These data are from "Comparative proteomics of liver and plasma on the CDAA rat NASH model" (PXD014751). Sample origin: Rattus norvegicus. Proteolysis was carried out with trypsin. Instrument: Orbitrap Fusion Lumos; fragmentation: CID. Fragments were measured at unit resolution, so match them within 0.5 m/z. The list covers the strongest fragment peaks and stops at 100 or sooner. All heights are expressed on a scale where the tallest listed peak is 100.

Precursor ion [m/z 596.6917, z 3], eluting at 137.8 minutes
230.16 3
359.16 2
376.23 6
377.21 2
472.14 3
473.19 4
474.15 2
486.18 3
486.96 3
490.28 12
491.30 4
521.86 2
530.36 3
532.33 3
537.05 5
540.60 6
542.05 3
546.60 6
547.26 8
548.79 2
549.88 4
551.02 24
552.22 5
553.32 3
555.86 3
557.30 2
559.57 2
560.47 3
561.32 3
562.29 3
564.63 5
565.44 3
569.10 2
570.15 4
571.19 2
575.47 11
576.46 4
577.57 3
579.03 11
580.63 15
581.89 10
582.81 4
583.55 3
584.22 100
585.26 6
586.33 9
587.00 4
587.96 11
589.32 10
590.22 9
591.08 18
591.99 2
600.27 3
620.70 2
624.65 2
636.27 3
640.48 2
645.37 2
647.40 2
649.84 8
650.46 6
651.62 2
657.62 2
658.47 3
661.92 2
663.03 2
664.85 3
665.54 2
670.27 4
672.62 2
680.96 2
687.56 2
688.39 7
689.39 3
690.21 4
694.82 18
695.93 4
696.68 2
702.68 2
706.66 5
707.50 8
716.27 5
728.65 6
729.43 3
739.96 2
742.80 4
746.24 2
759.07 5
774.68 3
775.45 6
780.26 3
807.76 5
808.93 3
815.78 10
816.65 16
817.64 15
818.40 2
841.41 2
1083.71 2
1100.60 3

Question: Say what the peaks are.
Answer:
y1+ +K(+229.16)	376.23
y2+ +N	490.28
y3+ +V	589.32
y4+ +V	688.39
b7+	1100.60
b7++	551.02
b9++ +VV	649.84
y1+ isotope	377.21
y2+ isotope	491.30
y4+ isotope	689.39

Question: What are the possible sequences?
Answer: (+229.16)-TERELLEVVNK(+229.16)
Certainty: 99%

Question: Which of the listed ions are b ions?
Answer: b7 and b9.

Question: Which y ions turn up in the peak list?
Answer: y1, y2, y3 and y4.